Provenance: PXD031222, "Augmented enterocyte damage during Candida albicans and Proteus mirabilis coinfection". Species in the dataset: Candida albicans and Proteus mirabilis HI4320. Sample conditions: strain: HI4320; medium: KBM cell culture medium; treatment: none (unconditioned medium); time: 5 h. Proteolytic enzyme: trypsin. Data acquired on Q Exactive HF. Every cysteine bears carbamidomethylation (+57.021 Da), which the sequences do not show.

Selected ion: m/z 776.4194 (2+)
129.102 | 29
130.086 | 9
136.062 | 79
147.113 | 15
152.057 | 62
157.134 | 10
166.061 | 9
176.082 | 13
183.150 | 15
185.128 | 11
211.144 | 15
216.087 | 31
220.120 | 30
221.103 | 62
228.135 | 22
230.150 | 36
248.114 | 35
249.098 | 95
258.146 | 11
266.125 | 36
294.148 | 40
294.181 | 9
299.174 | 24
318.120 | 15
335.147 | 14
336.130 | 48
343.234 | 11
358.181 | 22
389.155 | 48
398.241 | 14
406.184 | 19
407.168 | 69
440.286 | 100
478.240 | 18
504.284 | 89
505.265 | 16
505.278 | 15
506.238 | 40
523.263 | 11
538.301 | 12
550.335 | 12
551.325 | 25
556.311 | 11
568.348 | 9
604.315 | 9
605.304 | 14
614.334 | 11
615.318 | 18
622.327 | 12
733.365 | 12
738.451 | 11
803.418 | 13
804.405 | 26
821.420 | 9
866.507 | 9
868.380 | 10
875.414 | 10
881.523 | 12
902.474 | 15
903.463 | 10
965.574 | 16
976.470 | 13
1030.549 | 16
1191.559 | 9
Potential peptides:
1. QHSAVVQAVQPLM[+15.9949]K - 0.99
Mods: oxidation on M13
Calculated mass: 1550.8239 Da
Precursor error: +0.2 ppm
Source protein: Ketol-acid reductoisomerase (NADP(+)) (ilvC, B4F1U6)
Organism: Proteus mirabilis
Observed mass: 1550.824 Da
Order not fixed by the main ion series: Q1-H2, S3-V5, Q7-A8, V9-Q10, P11-L12
Interpreted peaks:
y1+: 147.113
y2+: 294.148
y4+: 504.284
b2+: 266.125
b5+: 523.263
b6+: 622.327
b8+: 821.420
y1-H2O+: 129.102
y1-NH3+: 130.086
y2-CH4SO+: 230.150
y3-CH4SO+: 343.234
y4-CH4SO+: 440.286
y5-CH4SO+: 568.348
y5-NH3+: 615.318
y7-CH4SO+: 738.451
y8-CH4SO+: 866.507
y9-CH4SO+: 965.574
y10-NH3++: 556.311
b2-H2O+: 248.114
b2-NH3+: 249.098
b3-H2O+: 335.147
b3-NH3+: 336.130
b4-H2O+: 406.184
b4-NH3+: 407.168
b5-NH3+: 506.238
b6-H2O+: 604.315
b6-NH3+: 605.304
b7-NH3+: 733.365
b8-H2O+: 803.418
b8-NH3+: 804.405
b9-NH3+: 903.463
b10-H2O+: 1030.549
PL-CO internal: 183.150
PL internal: 211.144
VQ internal: 228.135
SAV internal: 258.146
VQA internal: 299.174
PLM[+15.9949] internal: 358.181
AVVQ internal: 398.241